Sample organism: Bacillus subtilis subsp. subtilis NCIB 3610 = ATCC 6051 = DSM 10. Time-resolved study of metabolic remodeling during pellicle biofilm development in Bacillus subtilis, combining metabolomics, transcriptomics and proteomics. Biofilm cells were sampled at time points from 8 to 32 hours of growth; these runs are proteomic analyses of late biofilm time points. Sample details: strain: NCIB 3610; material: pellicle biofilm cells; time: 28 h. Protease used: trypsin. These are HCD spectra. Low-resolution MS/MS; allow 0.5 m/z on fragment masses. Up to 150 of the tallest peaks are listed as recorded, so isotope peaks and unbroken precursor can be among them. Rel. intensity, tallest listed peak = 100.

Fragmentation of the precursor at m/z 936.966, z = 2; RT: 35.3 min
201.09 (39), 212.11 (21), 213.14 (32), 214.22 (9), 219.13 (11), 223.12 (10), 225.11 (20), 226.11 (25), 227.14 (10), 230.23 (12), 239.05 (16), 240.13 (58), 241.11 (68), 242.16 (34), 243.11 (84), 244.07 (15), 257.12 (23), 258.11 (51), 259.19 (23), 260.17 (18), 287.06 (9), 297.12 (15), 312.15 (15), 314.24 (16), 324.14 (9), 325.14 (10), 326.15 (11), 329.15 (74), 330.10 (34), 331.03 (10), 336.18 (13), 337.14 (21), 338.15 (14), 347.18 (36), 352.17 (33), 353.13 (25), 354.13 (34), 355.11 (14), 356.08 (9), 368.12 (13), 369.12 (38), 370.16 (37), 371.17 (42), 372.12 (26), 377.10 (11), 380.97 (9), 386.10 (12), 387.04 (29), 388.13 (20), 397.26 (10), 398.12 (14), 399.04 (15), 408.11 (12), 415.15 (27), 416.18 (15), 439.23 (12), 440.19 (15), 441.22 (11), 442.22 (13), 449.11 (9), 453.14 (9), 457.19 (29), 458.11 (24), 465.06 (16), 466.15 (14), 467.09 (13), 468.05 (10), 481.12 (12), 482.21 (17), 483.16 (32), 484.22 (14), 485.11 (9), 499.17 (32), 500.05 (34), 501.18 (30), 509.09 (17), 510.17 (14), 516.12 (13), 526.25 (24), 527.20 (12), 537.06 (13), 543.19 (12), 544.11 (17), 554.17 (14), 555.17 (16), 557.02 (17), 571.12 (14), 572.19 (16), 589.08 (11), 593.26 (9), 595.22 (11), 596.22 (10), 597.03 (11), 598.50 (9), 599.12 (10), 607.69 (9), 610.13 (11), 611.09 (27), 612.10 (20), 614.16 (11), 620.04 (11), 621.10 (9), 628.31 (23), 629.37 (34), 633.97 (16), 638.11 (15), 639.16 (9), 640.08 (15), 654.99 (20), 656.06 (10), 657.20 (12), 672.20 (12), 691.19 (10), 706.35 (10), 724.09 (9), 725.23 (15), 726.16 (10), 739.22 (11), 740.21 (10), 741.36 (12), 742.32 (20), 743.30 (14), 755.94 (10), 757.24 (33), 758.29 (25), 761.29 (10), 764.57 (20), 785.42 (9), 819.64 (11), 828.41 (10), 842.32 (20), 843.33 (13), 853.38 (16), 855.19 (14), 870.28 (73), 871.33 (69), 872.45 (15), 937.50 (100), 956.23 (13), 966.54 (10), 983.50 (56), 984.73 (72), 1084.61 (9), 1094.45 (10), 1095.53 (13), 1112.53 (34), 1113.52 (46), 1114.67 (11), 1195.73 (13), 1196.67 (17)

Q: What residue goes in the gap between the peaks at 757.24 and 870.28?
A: For a gap of 113.04, the match is leucine or isoleucine (L/I), with residue mass 113.08.

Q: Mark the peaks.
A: [(219.13, "y_2 +EA"), (347.18, "y_3 +Q"), (761.29, "y_7"), (499.17, "b_4"), (628.31, "b_5 +E"), (757.24, "b_6 +E"), (870.28, "b_7 +L"), (983.50, "b_8 +L"), (1112.53, "b_9 +E"), (572.19, "y_5-17"), (225.11, "b_2-17"), (352.17, "b_3-18"), (482.21, "b_4-17"), (739.22, "b_6-18"), (853.38, "b_7-17"), (1095.53, "b_9-17")]

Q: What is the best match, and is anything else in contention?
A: KLQEEELLETANQQEA - very high, 99%

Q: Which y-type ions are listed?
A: y2, y3 and y7.

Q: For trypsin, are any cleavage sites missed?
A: The missed-cleavage count is 1, with no cut after K1.